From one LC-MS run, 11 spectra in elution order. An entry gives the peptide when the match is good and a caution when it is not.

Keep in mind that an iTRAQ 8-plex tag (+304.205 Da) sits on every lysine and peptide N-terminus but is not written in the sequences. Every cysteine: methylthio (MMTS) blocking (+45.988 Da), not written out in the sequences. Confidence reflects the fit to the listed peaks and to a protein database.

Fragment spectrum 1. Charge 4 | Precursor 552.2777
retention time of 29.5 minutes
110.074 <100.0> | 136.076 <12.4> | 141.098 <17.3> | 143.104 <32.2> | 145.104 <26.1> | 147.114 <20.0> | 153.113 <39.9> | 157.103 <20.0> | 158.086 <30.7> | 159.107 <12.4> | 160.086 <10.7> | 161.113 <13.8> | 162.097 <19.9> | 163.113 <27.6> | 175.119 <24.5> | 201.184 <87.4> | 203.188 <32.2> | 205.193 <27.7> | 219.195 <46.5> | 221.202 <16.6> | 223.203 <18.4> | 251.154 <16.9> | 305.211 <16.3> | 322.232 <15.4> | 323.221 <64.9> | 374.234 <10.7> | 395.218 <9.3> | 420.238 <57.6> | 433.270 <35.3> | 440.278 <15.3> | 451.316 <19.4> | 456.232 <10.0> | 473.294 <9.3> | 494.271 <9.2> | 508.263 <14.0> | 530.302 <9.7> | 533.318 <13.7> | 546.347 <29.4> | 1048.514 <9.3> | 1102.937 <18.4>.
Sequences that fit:
1) QLVMNHMHHEDQQVR (confidence 0.90)
Modifications: only the fixed ones
Mass error: -1.0 ppm
Cleavages seen: 4 of 14
Species: Homo sapiens
Order not fixed by the main ion series: V3-D11, Q12-V14
Annotation: imm. H (110.074) | y1 (175.119) | cleaved tag (305.211) | b1 (433.270) | y4 (530.302) | b2 (546.347)

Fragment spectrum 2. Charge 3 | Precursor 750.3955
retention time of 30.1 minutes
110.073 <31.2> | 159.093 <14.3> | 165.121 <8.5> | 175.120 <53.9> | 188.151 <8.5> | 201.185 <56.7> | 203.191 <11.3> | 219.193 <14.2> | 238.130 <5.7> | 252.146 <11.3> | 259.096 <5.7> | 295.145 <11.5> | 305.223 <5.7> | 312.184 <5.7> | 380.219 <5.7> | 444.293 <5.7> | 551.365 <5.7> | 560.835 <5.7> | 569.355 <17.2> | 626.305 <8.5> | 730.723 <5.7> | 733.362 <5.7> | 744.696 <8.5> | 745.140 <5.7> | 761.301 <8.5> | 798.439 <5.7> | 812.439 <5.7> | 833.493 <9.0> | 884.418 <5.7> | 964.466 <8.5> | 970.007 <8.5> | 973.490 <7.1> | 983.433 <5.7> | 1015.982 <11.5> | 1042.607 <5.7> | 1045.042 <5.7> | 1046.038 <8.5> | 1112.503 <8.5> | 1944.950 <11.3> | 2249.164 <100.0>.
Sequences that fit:
1) RKEDEVEEWQHR (confidence 0.90)
Modifications: only the fixed ones
Mass error: -7.3 ppm
Cleavages seen: 5 of 11
Species: Homo sapiens
Order not fixed by the main ion series: R1-D4, E5-V6, W9-Q10
Annotation: imm. H (110.073) | imm. W (159.093) | y1 (175.120) | y2 (312.184) | b4-NH3²⁺ (560.835) | b4²⁺ (569.355) | y4 (626.305) | b8²⁺ (812.439) | y6 (884.418) | y8 (1112.503)

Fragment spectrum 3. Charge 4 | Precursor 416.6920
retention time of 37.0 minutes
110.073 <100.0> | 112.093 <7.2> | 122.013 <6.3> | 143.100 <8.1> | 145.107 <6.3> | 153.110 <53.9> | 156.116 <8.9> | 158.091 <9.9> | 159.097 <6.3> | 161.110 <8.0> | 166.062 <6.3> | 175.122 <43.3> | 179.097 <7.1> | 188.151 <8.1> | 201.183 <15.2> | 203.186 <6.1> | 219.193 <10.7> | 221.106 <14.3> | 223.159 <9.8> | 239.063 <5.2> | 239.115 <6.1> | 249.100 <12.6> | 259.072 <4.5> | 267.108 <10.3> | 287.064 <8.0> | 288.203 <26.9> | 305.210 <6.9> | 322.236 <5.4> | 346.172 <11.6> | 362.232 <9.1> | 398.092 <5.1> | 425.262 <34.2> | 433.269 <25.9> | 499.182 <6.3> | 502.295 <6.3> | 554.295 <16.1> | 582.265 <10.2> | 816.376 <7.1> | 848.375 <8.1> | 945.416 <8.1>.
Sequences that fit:
1) QCHECIEHIR (confidence 0.99)
Modifications: only the fixed ones
Mass error: -1.0 ppm
Cleavages seen: 9 of 9
Species: Homo sapiens
Order not fixed by the main ion series: none
Annotation: imm. H (110.073) | y1-NH3 (158.091) | y1 (175.122) | internal HE-CO (239.115) | internal HE-H2O (249.100) | internal HE (267.108) | internal CH (287.064) | y2 (288.203) | cleaved tag (305.210) | y3 (425.262) | b1 (433.269) | b5²⁺ (499.182) | y4 (554.295) | b2 (582.265) | y6 (816.376) | b4 (848.375) | y7 (945.416)

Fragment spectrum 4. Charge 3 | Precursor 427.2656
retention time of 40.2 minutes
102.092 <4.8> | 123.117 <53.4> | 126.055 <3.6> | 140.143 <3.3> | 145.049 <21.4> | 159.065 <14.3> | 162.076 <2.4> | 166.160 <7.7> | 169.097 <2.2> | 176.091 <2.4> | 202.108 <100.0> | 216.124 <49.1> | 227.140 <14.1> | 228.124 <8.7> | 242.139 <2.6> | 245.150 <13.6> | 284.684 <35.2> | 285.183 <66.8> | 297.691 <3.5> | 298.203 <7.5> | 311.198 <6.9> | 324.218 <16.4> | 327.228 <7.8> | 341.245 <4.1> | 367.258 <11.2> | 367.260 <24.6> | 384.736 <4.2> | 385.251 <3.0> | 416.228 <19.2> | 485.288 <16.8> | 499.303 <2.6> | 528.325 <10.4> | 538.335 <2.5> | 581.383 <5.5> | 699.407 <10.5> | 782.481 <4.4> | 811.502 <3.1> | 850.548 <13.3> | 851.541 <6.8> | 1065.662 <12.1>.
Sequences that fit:
1) SPSGPVK (confidence 0.60)
Annotation: y3²⁺ (324.218)

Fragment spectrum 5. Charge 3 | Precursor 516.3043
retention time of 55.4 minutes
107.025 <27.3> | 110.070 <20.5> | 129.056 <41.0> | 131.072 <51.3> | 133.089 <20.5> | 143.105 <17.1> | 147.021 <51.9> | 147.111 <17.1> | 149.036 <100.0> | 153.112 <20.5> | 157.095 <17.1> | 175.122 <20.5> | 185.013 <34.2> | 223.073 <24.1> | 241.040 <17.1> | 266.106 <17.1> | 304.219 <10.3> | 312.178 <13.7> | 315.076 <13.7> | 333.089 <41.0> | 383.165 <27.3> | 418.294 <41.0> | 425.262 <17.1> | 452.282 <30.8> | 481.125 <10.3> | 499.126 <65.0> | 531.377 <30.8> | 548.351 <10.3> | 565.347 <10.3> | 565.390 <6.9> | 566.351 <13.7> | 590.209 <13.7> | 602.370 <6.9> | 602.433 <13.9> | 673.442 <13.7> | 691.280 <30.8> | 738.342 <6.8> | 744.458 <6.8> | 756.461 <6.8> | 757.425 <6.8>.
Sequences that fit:
1) FLPEALFLHR (confidence 0.90)
Modifications: only the fixed ones
Mass error: -4.1 ppm
Cleavages seen: 4 of 9
Species: Homo sapiens
Order not fixed by the main ion series: L2-F7
Annotation: imm. H (110.070) | y1 (175.122) | y2 (312.178) | y3 (425.262) | b1 (452.282)

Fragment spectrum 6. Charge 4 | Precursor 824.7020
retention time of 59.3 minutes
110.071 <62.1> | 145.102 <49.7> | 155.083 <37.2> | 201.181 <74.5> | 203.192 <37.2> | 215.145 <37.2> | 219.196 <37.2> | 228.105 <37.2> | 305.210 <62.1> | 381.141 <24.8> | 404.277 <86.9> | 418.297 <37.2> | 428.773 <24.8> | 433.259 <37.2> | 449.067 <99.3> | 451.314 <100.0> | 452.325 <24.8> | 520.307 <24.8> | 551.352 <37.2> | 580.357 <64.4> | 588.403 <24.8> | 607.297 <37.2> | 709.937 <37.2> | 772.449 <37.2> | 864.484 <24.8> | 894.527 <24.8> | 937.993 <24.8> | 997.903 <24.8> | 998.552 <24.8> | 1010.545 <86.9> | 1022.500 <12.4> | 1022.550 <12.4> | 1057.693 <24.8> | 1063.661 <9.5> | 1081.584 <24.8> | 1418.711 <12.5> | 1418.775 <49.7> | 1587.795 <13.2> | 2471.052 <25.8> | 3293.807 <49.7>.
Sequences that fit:
1) VFTTQELVQAFTHAPATLEADRGGK (confidence 0.90)
Modifications: only the fixed ones
Mass error: -1.0 ppm
Cleavages seen: 7 of 24
Species: Homo sapiens
Order not fixed by the main ion series: T3-E6, L7-A10, T12-A14, P15-G24
Annotation: imm. H (110.071) | cleaved tag (305.210) | b1 (404.277) | y1 (451.314) | b2 (551.352) | y14²⁺ (864.484) | y15²⁺ (937.993) | b6 (1010.545) | y11 (1418.775)

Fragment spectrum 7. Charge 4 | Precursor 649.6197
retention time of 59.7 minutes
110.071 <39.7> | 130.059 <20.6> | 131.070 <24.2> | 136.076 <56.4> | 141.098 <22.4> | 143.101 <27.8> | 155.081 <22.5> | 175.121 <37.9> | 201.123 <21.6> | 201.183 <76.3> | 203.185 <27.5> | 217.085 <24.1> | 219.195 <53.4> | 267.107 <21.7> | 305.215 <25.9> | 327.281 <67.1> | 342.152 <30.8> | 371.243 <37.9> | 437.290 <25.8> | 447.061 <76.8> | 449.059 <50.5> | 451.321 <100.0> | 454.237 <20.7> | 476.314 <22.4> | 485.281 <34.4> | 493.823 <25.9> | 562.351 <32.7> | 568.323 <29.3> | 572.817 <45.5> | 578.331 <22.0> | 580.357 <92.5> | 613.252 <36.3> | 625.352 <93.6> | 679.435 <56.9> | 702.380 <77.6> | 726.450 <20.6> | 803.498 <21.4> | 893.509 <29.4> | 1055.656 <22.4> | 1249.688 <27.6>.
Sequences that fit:
1) RWLLLCNPGLADTIVEK (confidence 0.99)
Modifications: only the fixed ones
Mass error: -1.6 ppm
Cleavages seen: 8 of 16
Species: Homo sapiens
Order not fixed by the main ion series: R1-L4, P8-G9, L10-I14
Annotation: cleaved tag (305.215) | b4²⁺ (437.290) | y1 (451.321) | b5²⁺ (493.823) | y2-H2O (562.351) | b6²⁺ (568.323) | y2 (580.357) | b7²⁺ (625.352) | y3 (679.435) | b9²⁺ (702.380) | b7 (1249.688)

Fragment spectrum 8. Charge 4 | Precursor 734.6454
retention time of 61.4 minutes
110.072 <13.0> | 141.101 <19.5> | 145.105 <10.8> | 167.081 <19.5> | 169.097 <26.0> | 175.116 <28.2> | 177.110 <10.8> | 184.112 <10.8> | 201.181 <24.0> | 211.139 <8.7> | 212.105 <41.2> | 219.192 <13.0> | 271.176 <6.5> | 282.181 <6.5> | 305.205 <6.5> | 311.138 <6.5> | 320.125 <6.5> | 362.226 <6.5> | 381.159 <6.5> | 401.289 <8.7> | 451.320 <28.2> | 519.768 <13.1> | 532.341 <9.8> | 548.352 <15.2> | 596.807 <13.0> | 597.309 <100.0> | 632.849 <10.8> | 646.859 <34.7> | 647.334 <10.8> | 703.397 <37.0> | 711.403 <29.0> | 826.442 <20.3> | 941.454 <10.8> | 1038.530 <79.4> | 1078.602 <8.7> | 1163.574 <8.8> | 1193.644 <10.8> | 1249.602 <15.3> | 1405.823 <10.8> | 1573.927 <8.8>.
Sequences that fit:
1) FRENVQDVLPALPNPDDYFLLR (confidence 0.99)
Modifications: only the fixed ones
Mass error: -0.7 ppm
Cleavages seen: 11 of 21
Order not fixed by the main ion series: F1-Q6, P10-L12, P13-N14, D17-Y18
Annotation: internal PA-CO (141.101) | internal PA (169.097) | y1 (175.116) | internal PN (212.105) | y2-NH3 (271.176) | internal LPA (282.181) | internal YF (311.138) | y3 (401.289) | y8²⁺ (519.768) | y4 (548.352) | b7²⁺ (597.309) | b8²⁺ (646.859) | b9²⁺ (703.397) | y6 (826.442) | y7 (941.454) | y8 (1038.530) | b6 (1078.602) | b7 (1193.644) | y10 (1249.602)

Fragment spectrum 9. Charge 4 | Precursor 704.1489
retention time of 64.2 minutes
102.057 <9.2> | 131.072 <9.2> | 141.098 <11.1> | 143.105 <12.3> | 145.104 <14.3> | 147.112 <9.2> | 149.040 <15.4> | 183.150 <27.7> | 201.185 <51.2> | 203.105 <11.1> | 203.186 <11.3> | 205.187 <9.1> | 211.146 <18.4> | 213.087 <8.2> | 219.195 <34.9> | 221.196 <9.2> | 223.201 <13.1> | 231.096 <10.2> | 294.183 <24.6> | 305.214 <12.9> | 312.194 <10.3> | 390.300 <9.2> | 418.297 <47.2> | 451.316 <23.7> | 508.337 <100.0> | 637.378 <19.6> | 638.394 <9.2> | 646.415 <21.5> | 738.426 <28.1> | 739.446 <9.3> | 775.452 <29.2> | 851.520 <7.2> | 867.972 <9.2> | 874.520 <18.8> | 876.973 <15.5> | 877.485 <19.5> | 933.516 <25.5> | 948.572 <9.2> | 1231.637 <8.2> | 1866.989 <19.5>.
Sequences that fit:
1) LIDEVIEDTRYTLPLTEGK (confidence 0.99)
Modifications: only the fixed ones
Mass error: -0.7 ppm
Cleavages seen: 11 of 18
Species: Homo sapiens
Order not fixed by the main ion series: I2-D3, I6-T12
Annotation: internal LP-CO (183.150) | internal TE-CO (203.105) | internal LP (211.146) | internal TE-H2O (213.087) | internal TE (231.096) | internal TLP-H2O (294.183) | cleaved tag (305.214) | internal TLP (312.194) | a1 (390.300) | b1 (418.297) | y1 (451.316) | y2 (508.337) | y3 (637.378) | b3 (646.415) | y4 (738.426) | b4 (775.452) | y5 (851.520) | b12-H2O²⁺ (867.972) | b5 (874.520) | b12²⁺ (876.973) | b13²⁺ (933.516) | y6 (948.572)

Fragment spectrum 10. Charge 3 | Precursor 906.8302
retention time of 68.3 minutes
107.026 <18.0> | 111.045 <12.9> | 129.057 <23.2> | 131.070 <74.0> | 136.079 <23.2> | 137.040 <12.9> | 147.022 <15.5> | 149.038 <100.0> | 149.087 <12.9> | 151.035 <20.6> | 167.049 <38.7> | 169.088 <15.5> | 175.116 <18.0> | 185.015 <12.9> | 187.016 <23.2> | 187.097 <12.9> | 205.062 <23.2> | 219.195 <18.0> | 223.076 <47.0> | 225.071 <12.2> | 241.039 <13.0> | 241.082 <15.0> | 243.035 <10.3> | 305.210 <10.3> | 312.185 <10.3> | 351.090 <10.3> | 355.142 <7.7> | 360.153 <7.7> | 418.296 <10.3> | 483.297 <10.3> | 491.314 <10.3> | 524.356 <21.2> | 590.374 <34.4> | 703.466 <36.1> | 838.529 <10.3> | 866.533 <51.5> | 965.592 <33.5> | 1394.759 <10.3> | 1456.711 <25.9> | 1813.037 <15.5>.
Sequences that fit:
1) SVVLYVILAPFDNEQSDLVHR (confidence 0.90)
Modifications: only the fixed ones
Mass error: -0.3 ppm
Cleavages seen: 6 of 20
Species: Homo sapiens
Order not fixed by the main ion series: S1-V2, I7-H20
Annotation: y1 (175.116) | cleaved tag (305.210) | internal PFD (360.153) | b2 (491.314) | b3 (590.374) | b4 (703.466) | a5 (838.529) | b5 (866.533) | b6 (965.592)

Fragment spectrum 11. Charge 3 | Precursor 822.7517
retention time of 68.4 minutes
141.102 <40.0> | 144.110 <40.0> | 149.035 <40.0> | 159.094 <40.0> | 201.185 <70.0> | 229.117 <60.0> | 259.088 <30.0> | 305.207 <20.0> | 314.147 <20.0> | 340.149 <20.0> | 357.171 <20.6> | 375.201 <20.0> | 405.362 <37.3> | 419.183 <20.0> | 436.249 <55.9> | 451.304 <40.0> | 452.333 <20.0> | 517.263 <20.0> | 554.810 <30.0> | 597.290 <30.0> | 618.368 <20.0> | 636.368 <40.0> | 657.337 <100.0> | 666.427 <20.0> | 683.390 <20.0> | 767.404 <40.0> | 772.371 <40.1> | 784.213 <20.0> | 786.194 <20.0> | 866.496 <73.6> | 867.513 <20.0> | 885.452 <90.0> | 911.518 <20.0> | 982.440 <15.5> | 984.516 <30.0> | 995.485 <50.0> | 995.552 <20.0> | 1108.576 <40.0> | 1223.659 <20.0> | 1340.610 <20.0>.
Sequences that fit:
1) MVTMVEIDQMVIDGCK (confidence 0.90)
Modifications: only the fixed ones
Mass error: +0.4 ppm
Cleavages seen: 7 of 15
Species: Homo sapiens
Order not fixed by the main ion series: V2-T3, V5-M10, G14-K16
Annotation: b1 (436.249) | b3-H2O (618.368) | b3 (636.368) | y3 (657.337) | b4 (767.404) | y4 (772.371) | y5 (885.452) | y6 (984.516) | y9-H2O (1340.610)

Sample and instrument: Organism: Homo sapiens. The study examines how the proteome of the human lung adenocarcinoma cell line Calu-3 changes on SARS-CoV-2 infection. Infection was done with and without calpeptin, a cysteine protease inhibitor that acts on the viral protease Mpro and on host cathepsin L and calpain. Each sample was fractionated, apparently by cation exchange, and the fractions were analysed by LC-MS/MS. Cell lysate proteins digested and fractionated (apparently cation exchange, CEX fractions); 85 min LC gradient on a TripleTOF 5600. Recorded for this sample: strain: Calu-3; material: cells. Proteins were subjected to digestion with trypsin. Instrument | TripleTOF 5600.